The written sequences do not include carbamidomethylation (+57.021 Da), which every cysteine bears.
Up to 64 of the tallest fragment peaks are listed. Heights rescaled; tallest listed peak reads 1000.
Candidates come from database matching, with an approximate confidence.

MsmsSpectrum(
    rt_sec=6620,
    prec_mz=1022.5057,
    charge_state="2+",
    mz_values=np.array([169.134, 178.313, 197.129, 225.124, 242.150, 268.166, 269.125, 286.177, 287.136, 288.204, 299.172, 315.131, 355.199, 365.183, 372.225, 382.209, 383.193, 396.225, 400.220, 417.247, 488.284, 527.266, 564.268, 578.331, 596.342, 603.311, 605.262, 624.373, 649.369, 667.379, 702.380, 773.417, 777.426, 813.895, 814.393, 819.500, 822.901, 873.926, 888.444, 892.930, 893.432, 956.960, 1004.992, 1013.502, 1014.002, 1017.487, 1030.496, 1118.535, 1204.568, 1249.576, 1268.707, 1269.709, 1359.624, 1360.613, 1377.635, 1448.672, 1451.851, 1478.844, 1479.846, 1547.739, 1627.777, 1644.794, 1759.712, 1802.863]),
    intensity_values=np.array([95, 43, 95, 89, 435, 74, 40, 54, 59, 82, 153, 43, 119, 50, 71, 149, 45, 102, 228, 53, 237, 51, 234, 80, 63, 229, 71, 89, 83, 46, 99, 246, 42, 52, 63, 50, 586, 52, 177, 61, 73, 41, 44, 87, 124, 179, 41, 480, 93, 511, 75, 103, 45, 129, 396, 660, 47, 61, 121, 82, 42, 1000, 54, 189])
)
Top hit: LQGTPVAQMTEDAVDAERL
Estimated probability: 99%
PTMs: none | Monoisotopic mass: 2042.9943 Da | Backbone bonds with an ion: 17 of 18 | From protein: Complement C3 (C3, P01024) | Position in protein: 982-1000 | Stretches of unproven order: L1-Q2
Fragment assignments:
169.13 int PV-CO
197.13 int PV
225.12 b2-NH3
242.15 b2
268.17 int PVA
269.13 int QGT-H2O
287.14 int QGT
288.20 y2
299.17 b3
355.20 int GTPV
372.23 a4
382.21 b4-H2O
383.19 b4-NH3
396.23 int PVAQ
400.22 b4
417.25 y3
488.28 y4
527.27 int PVAQM
578.33 b6-H2O
596.34 b6
603.31 y5
649.37 b7-H2O
667.38 b7
702.38 y6
773.42 y7
777.43 b8-H2O
813.90 y15-H2O++
814.39 y15-NH3++
822.90 y15++
888.44 y8
892.93 y17-H2O++
893.43 y17-H2O++ M+1
956.96 b18++
1013.50 precursor-H2O++
1014.00 precursor-NH3++
1017.49 y9
1118.54 y10
1249.58 y11
1359.62 y12-H2O
1360.61 y12-NH3
1377.64 y12
1448.67 y13
1547.74 y14
1627.78 b16
1644.79 y15
1802.86 y17

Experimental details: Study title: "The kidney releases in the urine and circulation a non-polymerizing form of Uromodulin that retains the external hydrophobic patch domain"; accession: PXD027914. The biological source of the sample is Homo sapiens. Experimental condition: method: Orbitrap Fusion Lumos, chymotrypsin digest, EThcD. The proteins had been digested by chymotrypsin. The experiment used HCD for fragmentation.